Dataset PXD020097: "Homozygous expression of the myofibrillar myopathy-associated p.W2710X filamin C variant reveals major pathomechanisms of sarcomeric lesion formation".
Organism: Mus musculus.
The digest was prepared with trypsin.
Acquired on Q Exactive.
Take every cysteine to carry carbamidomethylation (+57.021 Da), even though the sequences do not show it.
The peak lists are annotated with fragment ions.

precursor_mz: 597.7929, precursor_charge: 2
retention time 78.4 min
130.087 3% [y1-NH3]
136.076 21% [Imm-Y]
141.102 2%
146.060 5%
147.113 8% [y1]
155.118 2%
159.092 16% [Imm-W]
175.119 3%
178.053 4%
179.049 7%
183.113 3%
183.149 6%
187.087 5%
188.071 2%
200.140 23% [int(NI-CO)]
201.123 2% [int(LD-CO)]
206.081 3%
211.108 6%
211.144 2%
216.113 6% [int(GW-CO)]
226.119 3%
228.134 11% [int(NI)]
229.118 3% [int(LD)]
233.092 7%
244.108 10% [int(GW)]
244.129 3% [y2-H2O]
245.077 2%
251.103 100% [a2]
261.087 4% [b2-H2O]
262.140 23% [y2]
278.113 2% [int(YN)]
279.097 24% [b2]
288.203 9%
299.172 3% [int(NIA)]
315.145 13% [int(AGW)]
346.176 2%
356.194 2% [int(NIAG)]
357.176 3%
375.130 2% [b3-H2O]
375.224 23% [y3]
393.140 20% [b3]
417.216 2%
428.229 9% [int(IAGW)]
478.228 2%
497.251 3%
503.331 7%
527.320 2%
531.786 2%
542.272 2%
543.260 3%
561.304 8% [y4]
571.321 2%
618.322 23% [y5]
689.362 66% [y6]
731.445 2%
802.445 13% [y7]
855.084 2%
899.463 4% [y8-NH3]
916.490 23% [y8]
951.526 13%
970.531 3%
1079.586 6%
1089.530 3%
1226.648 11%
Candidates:
  DYNIAGWLDK (99%)
Mods: none | Formula: C55H79N13O17 | Calculated mass: 1193.5717 Da | Precursor error: -0.4 ppm | Share of listed intensity explained: 77% | Bond coverage: 8 of 9 | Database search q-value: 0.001 | Termini: one end was not made by the enzyme